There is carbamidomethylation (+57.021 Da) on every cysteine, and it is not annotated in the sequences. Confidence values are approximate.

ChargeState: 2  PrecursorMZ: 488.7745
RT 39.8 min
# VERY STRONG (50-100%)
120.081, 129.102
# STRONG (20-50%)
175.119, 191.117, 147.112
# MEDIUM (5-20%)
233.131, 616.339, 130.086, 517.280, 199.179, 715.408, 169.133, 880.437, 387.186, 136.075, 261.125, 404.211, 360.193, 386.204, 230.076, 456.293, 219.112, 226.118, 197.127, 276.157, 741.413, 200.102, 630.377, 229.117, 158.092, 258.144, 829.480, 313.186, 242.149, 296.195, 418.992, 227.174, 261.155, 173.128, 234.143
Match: FAQLIQEK
Assignment confidence: firm
Molecular formula: C45H73N11O13; Explained intensity: 59%; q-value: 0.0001; Precursor neutral mass: 975.534 Da; Residues the ladder does not order: none
Fragment matches:
imm(F) 120.081
y1-H2O 129.102
y1-NH3 130.086
y1 147.112
a2 191.117
internal LI-CO 199.179
internal AQ 200.102
b2 219.112
internal LI 227.174
internal QL 242.149
y2-H2O 258.144
y2 276.157
internal AQL 313.186
y3-H2O 386.204
y3-NH3 387.186
y3 404.211
y5 630.377
y6-NH3 741.413
y7 829.480

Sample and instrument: The sample analysed here came from Mus musculus. Conditions of this sample: material: male germ cells; fraction: fraction 3. Enzyme used for proteolysis: trypsin. Instrument: Q Exactive HF; fragmentation: HCD.